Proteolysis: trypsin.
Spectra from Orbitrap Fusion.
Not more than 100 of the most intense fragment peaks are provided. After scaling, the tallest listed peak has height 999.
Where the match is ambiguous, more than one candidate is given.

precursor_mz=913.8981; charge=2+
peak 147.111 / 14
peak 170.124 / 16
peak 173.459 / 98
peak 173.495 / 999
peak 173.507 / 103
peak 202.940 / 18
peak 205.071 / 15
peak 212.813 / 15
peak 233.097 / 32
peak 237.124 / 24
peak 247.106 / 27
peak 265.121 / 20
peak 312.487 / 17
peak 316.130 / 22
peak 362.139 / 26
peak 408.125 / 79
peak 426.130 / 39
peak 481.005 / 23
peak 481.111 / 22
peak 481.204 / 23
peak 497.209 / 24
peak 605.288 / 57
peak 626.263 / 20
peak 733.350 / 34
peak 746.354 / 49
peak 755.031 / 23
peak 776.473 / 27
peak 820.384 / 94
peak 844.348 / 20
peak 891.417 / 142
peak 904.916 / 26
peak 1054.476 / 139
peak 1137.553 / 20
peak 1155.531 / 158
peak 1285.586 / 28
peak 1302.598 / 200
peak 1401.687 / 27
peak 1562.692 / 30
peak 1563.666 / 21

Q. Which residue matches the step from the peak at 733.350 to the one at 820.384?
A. The separation is 87.034, consistent with serine (S) at residue mass 87.032.

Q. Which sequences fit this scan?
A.
1. YTC[Carboxymethyl]VFTYASQGGTNEK, 99%

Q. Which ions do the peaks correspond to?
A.
ion	m/z
y1	147.111
a2	237.124
b2-H2O	247.106
b2	265.121
TC[Carboxymethyl]V internal	362.139
b3-H2O	408.125
b3	426.130
y6	605.288
y7	733.350
y8	820.384
y9	891.417
y10	1054.476
y11	1155.531
y12-NH3	1285.586
y12	1302.598
y13	1401.687
y14	1562.692

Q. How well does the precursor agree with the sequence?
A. -0.7 ppm, based on a calculated m/z of 913.8987.

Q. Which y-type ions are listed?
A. y1, y6, y7, y8, y9, y10, y11, y12, y13 and y14.

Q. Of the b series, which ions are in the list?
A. b2 and b3.